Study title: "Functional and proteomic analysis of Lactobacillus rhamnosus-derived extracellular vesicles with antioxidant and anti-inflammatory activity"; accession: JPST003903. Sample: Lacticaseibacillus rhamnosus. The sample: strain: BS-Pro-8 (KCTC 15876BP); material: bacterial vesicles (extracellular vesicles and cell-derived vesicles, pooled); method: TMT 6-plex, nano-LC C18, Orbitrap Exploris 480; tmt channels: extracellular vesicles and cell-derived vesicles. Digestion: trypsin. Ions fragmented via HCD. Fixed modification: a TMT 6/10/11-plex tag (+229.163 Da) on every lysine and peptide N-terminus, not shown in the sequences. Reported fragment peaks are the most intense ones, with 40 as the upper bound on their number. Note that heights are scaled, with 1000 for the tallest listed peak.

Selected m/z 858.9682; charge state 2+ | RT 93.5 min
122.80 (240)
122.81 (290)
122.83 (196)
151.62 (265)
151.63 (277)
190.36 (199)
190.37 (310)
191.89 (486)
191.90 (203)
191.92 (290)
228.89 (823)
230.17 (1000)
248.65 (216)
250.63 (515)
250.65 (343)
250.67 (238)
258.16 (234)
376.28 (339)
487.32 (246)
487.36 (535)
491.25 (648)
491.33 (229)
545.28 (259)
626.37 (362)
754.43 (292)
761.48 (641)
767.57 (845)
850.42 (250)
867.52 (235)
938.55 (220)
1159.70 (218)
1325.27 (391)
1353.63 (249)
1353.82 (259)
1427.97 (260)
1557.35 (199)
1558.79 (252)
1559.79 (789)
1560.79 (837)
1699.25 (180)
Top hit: EGESFAIQSYK (0.90)
PTMs: only the fixed ones
Chemical formula: C72[13C]8H123N15[15N]2O24
Calculated mass: 1715.9136 Da
Precursor error: +4.8 ppm
From protein: Nucleoside triphosphate/diphosphate phosphatase (E6L36_05695, A0A7X2J5J7)
Organism: Lacticaseibacillus rhamnosus
Order taken from the database: E1-E3, S4-F5, S9-Y10
Fragment matches: cleaved tag 230.17 | y1 376.28 | b3 545.28 | y3 626.37 | y4 754.43 | b6 850.42 | y5 867.52 | y6 938.55